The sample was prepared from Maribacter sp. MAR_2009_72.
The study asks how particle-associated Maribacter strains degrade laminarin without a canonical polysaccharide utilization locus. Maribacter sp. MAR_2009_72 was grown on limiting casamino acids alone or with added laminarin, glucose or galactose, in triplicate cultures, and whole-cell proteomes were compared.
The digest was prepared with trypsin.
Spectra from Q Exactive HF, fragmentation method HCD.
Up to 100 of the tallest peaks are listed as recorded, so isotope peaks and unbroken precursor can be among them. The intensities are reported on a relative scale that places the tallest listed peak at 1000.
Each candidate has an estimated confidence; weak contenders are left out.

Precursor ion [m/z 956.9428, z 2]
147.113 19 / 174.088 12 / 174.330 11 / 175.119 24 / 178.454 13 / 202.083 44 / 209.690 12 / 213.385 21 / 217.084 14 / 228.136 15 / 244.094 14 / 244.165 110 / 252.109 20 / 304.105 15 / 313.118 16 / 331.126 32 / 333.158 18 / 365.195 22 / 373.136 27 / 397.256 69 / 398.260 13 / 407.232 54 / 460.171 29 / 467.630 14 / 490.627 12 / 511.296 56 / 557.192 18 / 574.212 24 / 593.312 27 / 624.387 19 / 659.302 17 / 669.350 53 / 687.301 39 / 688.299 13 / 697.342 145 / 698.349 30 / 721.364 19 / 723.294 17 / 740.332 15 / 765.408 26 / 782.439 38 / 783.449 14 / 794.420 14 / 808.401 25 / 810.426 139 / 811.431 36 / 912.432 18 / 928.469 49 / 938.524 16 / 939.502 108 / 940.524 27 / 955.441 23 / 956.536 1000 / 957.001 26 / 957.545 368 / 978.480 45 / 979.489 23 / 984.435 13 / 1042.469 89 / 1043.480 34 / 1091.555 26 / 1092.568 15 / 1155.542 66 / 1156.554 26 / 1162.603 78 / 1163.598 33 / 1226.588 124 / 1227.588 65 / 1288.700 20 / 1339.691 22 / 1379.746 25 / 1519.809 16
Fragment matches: y10 (1226.588), y2 (244.165), y8 (1042.469), y9 (1155.542), y10 M+1 (1227.588), y3 (407.232), b2 (202.083), b6 (687.301), y8 M+1 (1043.480), b3 (331.126), b4 (460.171), y4 (593.312), internal EEN (373.136), y9 M+1 (1156.554), y9-CH4SO (1091.555), y6 (808.401), b5 (574.212), y11 (1339.691), y1 (147.113), y5 (721.364), b5-NH3 (557.192), a6 (659.302), b3-H2O (313.118), b7-H2O (740.332), y9-CH4SO M+1 (1092.568), b6 M+1 (688.299), a2 (174.088)
Peptide call: NSEENIALSM(ox)SQWYPK
Reliability: confident, 99%
Not ruled out: nothing close
Molecular formula: C83H125N21O29S
Precursor mass error: +2.0 ppm
Bond coverage: 13 of 15